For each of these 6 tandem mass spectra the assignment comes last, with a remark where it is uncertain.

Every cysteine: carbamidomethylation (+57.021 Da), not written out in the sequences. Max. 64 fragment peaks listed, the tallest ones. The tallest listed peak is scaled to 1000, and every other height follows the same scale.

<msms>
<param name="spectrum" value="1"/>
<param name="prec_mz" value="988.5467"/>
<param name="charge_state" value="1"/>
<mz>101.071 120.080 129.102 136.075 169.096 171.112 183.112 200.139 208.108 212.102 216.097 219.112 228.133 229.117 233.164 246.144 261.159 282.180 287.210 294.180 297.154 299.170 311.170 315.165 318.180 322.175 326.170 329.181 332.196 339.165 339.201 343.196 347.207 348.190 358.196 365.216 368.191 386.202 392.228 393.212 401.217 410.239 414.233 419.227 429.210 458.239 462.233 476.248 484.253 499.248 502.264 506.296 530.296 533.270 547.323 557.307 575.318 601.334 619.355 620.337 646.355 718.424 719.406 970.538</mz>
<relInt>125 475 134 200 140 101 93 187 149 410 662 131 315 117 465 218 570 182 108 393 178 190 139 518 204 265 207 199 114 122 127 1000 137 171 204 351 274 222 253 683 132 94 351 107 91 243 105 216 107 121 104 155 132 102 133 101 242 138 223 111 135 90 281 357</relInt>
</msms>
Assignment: FLSQVAPNL
Probability correct: 0.95
Close rivals: none close
Residues the ladder does not order: F1-L2, N8-L9
Fragment assignments: [(101.071, "Imm-Q"), (120.080, "Imm-F"), (228.133, "y2-H2O"), (233.164, "a2"), (246.144, "y2"), (261.159, "b2"), (297.154, "internal SQV-H2O"), (299.170, "internal QVA"), (311.170, "internal LSQ-H2O"), (315.165, "internal SQV"), (329.181, "internal LSQ"), (343.196, "y3"), (348.190, "b3"), (386.202, "internal SQVA"), (414.233, "y4"), (458.239, "b4-H2O"), (476.248, "b4"), (547.323, "a5"), (557.307, "b5-H2O"), (575.318, "b5"), (646.355, "b6"), (970.538, "parent-H2O")]

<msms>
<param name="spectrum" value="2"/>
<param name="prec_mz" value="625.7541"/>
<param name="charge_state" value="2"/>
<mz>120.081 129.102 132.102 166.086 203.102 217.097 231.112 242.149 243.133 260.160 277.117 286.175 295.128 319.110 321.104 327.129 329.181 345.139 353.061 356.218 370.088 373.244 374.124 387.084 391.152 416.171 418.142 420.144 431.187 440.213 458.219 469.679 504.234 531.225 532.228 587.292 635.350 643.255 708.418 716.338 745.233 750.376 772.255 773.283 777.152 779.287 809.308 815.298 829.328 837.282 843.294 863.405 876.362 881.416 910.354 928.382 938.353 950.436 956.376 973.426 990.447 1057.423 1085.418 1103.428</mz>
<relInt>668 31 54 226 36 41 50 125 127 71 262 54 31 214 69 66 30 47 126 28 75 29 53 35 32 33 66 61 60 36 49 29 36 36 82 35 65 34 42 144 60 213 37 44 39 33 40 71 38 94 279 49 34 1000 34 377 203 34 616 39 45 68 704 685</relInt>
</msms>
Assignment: none found

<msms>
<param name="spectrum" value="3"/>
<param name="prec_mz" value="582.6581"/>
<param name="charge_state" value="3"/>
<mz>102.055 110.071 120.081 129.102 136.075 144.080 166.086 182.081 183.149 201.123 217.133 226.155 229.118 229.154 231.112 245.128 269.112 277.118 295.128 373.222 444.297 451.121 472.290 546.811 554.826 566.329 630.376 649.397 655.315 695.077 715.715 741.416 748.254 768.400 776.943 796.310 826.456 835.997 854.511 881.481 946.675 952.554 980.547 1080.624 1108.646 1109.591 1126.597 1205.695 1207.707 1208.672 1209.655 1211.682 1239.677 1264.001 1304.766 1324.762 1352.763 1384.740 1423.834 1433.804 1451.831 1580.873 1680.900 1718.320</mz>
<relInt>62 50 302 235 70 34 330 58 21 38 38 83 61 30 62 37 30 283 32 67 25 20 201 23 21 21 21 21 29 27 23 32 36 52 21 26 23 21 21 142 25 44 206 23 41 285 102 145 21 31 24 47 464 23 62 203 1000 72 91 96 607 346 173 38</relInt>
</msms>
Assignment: unassigned

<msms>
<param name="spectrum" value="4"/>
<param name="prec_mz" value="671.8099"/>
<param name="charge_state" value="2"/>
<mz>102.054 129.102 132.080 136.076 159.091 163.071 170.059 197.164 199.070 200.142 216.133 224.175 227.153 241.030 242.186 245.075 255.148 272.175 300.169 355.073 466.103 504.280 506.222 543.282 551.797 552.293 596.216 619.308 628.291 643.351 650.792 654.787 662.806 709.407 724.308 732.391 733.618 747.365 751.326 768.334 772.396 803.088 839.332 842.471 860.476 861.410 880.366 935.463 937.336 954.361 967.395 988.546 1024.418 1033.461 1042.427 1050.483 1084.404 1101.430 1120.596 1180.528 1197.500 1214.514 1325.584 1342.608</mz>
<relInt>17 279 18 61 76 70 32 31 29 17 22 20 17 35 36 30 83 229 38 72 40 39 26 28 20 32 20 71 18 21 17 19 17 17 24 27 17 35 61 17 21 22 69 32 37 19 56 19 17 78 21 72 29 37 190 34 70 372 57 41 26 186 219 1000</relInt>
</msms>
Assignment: not identified

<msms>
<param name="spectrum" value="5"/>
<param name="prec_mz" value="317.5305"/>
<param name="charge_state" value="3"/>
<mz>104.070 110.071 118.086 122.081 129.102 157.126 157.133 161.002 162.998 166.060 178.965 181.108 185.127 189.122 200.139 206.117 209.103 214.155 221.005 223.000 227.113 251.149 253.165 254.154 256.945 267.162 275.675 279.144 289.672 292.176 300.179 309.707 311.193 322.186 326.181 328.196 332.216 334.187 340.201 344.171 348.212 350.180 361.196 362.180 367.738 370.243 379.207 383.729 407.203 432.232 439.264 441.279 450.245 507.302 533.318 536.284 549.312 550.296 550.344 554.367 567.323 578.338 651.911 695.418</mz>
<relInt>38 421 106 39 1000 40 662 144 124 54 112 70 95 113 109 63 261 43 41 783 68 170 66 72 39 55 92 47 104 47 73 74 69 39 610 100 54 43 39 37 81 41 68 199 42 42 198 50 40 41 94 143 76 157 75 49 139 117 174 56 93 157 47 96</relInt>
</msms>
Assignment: ALAKQIHAV
Probability correct: 0.99
Close rivals: none close
Residues the ladder does not order: A1-L2
Fragment assignments: [(110.071, "Imm-H"), (118.086, "y1"), (157.133, "a2"), (185.127, "b2"), (189.122, "y2"), (322.186, "internal IHA"), (326.181, "y3"), (328.196, "internal AKQ"), (348.212, "y6(2+)"), (370.243, "internal KQI"), (379.207, "internal QIH"), (383.729, "y7(2+)"), (439.264, "y4"), (441.279, "internal LAKQ"), (450.245, "internal QIHA"), (507.302, "internal KQIH"), (550.296, "y5-NH3"), (567.323, "y5"), (695.418, "y6")]

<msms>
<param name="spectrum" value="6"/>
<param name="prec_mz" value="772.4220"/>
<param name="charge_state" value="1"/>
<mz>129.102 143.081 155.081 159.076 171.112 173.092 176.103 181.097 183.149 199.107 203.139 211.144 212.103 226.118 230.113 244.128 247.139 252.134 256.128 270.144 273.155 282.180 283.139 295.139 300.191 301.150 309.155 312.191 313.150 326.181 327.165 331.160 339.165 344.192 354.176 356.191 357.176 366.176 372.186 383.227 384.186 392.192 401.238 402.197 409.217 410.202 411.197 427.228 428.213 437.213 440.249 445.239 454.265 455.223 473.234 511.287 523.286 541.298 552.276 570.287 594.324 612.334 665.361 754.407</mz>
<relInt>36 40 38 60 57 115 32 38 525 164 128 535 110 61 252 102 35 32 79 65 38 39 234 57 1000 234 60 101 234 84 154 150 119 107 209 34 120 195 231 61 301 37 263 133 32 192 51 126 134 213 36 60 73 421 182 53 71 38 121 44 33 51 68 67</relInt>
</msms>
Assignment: AATGATPIA
Probability correct: 0.98
Close rivals: none close
Residues the ladder does not order: I8-A9
Fragment assignments: [(143.081, "b2"), (155.081, "internal AT-H2O"), (159.076, "internal TG"), (171.112, "internal TP-CO"), (173.092, "internal AT"), (181.097, "internal TP-H2O"), (183.149, "internal PI-CO"), (199.107, "internal TP"), (203.139, "y2"), (211.144, "internal PI"), (212.103, "internal ATG-H2O"), (230.113, "internal ATG"), (244.128, "b3"), (252.134, "internal ATP-H2O"), (270.144, "internal ATP"), (273.155, "a4"), (282.180, "y3-H2O"), (283.139, "b4-H2O"), (300.191, "y3"), (301.150, "b4"), (312.191, "internal TPI"), (327.165, "internal GATP"), (331.160, "internal TGAT"), (344.192, "a5"), (354.176, "b5-H2O"), (372.186, "b5"), (383.227, "y4-H2O"), (401.238, "y4"), (445.239, "a6"), (454.265, "y5-H2O"), (455.223, "b6-H2O"), (473.234, "b6"), (511.287, "y6-H2O"), (552.276, "b7-H2O"), (570.287, "b7"), (612.334, "y7-H2O"), (665.361, "b8-H2O"), (754.407, "parent-H2O")]

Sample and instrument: The experiment did not involve protease digestion of the sample. Source instrument: Orbitrap Fusion Lumos.